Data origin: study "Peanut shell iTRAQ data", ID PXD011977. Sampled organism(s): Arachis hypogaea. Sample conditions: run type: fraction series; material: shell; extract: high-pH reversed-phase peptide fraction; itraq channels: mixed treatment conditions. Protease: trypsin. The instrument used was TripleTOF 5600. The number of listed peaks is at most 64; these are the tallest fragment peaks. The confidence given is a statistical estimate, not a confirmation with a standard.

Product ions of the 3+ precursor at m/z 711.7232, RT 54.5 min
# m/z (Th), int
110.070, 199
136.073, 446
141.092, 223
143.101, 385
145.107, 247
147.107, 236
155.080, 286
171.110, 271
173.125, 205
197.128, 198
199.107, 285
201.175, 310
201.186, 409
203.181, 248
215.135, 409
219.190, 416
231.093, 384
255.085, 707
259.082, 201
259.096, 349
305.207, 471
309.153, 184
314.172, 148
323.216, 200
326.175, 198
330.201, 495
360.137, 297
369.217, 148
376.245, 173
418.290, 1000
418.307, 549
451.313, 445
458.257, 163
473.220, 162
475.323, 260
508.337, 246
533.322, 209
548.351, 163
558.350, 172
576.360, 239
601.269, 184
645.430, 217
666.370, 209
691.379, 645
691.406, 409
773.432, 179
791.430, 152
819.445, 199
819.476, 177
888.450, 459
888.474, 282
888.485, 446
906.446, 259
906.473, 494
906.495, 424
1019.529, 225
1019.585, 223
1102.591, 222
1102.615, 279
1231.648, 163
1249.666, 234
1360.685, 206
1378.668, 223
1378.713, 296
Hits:
#1 [iTRAQ8plex]-IGTDQSLTEEILAAGPTL [secure]
Precursor error: -1.9 ppm
Intensity explained: 32%
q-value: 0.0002
Residues the ladder does not order: T8-E9, I11-A13, A14-G15, P16-L18
What each peak is: {"330.201": "y3", "458.257": "y5", "418.290": "b1", "475.323": "b2", "576.360": "b3", "691.406": "b4", "819.445": "b5", "906.473": "b6", "1019.585": "b7", "1249.666": "b9", "1378.713": "b10", "215.135": "y2-18", "369.217": "y4-18", "558.350": "b3-18", "888.474": "b6-18", "1102.615": "b8-18", "1231.648": "b9-18", "1360.685": "b10-18", "360.137": "int TEE", "473.220": "int LTEE"}